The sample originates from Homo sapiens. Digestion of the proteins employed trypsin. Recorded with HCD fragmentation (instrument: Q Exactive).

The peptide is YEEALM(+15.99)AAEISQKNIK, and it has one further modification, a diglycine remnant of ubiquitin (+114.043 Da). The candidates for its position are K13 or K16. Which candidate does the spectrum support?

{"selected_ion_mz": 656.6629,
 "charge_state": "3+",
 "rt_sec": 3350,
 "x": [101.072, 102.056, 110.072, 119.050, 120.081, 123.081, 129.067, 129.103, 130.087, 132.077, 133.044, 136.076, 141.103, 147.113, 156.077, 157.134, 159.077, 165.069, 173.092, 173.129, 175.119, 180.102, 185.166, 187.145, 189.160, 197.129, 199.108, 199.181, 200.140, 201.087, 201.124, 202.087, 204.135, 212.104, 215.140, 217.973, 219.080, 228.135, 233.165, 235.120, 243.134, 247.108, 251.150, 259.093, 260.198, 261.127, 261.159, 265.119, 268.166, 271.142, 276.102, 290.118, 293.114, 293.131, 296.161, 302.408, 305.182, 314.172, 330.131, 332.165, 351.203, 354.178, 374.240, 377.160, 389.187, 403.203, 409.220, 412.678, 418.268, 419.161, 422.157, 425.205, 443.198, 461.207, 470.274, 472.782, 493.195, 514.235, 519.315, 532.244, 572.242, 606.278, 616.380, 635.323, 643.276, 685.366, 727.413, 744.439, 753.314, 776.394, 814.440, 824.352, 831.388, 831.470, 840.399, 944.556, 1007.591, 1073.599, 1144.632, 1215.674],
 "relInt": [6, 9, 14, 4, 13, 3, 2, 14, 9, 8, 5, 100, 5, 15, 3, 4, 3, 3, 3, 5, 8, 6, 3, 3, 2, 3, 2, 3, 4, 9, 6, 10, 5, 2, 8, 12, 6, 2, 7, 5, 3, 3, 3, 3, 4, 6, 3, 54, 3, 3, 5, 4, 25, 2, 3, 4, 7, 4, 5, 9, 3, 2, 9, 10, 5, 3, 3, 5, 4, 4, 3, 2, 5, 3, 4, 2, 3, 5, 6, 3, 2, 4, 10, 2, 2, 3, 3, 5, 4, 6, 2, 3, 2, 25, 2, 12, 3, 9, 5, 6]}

A fit to y1 at 147.113 and y2 at 260.198 is obtained with K13 and not with K16. The site is K13: YEEALM(+15.99)AAEISQK(+114.04)NIK.

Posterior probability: 0.99
Annotated peaks: 101.07: imm(Q); 102.06: imm(E); 129.10: y1-H2O; 130.09: y1-NH3; 136.08: imm(Y); 147.11: y1; 173.09: internal EA-CO; 173.13: internal IS-CO; 200.14: internal NI-CO; 201.09: internal EA; 201.12: internal IS; 215.14: internal EI-CO; 219.08: internal M(+15.99)A; 228.14: internal NI; 243.13: internal EI; 259.09: internal EE; 260.20: y2; 261.13: internal LM(+15.99); 265.12: a2; 290.12: internal M(+15.99)AA; 293.11: b2; 296.16: internal EAL-H2O; 314.17: internal EAL; 330.13: internal EEA; 332.17: internal ALM(+15.99); 374.24: y3; 403.20: internal ALM(+15.99)A; 419.16: internal M(+15.99)AAE; 422.16: b3; 461.21: internal EALM(+15.99); 470.27: internal K(+114.04)NI; 472.78: y7++; 493.20: b4; 606.28: b5; 616.38: y4; 727.41: y5-NH3; 744.44: y5; 753.31: b6; 814.44: y6-NH3; 824.35: b7; 831.39: b8-CH4SO; 831.47: y6; 944.56: y7; 1073.60: y8; 1144.63: y9; 1215.67: y10